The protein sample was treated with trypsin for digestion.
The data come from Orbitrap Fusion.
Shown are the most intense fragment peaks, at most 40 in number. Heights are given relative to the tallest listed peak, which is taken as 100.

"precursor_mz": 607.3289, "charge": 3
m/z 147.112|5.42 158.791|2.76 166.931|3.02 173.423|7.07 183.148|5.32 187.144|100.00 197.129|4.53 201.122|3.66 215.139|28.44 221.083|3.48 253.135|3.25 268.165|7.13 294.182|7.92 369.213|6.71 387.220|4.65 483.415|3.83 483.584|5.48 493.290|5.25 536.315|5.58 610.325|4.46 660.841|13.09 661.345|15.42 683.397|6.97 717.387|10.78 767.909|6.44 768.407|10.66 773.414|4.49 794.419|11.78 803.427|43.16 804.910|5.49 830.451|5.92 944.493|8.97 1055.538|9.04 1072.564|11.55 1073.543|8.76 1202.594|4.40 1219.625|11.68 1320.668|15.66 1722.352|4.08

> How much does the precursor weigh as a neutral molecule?
A neutral mass of 1818.965 Da follows from (m/z − 1.00728) × 3.

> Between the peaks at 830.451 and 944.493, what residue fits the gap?
Peak-to-peak difference 114.042; matches asparagine (N), residue mass 114.043.

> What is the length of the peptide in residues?
15 amino acid residues.

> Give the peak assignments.
147.112 is y1 +K, 294.182 is y2 +F, 536.315 is y4 +NK, 683.397 is y5 +F, 830.451 is y6 +F, 944.493 is y7 +N, 1072.564 is y8 +Q, 1219.625 is y9 +F, 610.325 is y9++, 1320.668 is y10 +T, 660.841 is y10++, 717.387 is y11++ +I, 767.909 is y12++ +T, 803.427 is y13++ +A, 215.139 is b2 +TL, 387.220 is b4 +AT, 1055.538 is y8-NH3, 1202.594 is y9-NH3, 794.419 is y13-H2O++, 197.129 is b2-H2O, 268.165 is b3-H2O, 369.213 is b4-H2O, 187.144 is a2, 661.345 is y10++ iso1, 768.407 is y12++ iso1

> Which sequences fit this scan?
TLATITFQNFFNKFK
Certainty: 99%

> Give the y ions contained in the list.
y1, y2, y4, y5, y6, y7, y8, y9, y10, y11, y12 and y13.